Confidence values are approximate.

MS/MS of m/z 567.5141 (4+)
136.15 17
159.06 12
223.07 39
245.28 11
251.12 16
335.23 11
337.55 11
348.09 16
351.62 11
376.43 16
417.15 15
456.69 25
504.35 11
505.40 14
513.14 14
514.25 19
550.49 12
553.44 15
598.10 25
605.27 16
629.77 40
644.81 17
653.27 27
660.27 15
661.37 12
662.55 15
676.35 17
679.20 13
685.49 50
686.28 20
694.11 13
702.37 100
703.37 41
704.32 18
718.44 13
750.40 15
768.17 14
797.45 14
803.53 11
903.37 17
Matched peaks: imm. Y at 136.15 | a2+ at 159.06 | b9++ at 505.40 | y4+ at 513.14 | b11++ at 605.27 | y10++ at 629.77 | y5+ at 660.27 | b6-H2O+ or b12++ at 679.20 | y11++ at 694.11 | y12++ or b7-H2O+ at 750.40 | b7+ at 768.17 | y6+ at 797.45
Suggested sequence: VSIM(+15.99)SYALQAEM(+15.99)NHFHSNR (0.90)
Chemical formula: C96H147N29O31S2
Monoisotopic mass: 2266.0259 Da
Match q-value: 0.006
From protein: Sorting nexin-9 (SNX9, Q9Y5X1)
Measured neutral mass: 2266.027 Da

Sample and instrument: Sample origin: Homo sapiens. Conditions of this sample: material: red blood cells; treatment: immunoprecipitation with anti-Era plasma. Enzyme used for proteolysis: trypsin. Fragmentation: HCD; instrument: Orbitrap Fusion. The fragment scans are low resolution (about ±0.5 m/z).